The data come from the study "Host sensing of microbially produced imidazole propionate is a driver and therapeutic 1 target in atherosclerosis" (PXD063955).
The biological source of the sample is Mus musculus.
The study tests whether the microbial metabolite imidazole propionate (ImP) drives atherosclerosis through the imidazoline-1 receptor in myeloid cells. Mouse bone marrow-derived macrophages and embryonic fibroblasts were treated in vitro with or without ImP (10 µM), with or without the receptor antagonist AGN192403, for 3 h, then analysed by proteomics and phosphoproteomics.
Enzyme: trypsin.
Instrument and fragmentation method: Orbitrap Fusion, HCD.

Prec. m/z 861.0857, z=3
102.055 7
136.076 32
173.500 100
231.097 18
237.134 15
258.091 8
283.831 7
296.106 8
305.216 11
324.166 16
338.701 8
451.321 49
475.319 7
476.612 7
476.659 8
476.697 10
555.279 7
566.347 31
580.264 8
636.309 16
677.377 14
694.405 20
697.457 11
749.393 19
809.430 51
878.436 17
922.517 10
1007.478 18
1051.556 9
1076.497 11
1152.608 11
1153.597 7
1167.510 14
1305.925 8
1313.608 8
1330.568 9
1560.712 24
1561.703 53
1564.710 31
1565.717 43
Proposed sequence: VHSPSGALEEC[+57.0215]YVTEIDQDK[+304.2071] - 99%
Modified residues: carbamidomethylation on C11 and a TMTpro tag on K20 | Error: +0.6 ppm | Bonds covered: 15 of 19 | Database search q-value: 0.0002 | Species: Mus musculus | Measured neutral mass: 2580.235 Da
Ions assigned: immonium E = 102.06 | immonium Y = 136.08 | int. TE = 231.10 | b2 = 237.13 | tag ion = 305.22 | b3 = 324.17 | y3-H2O²⁺ = 338.70 | y1 = 451.32 | int. PSGALE = 555.28 | y2 = 566.35 | b7 = 636.31 | y3-NH3 = 677.38 | y3 = 694.41 | b8 = 749.39 | y4 = 809.43 | b9 = 878.44 | y5 = 922.52 | b10 = 1007.48 | y6 = 1051.56 | y7 = 1152.61 | b11 = 1167.51 | b12 = 1330.57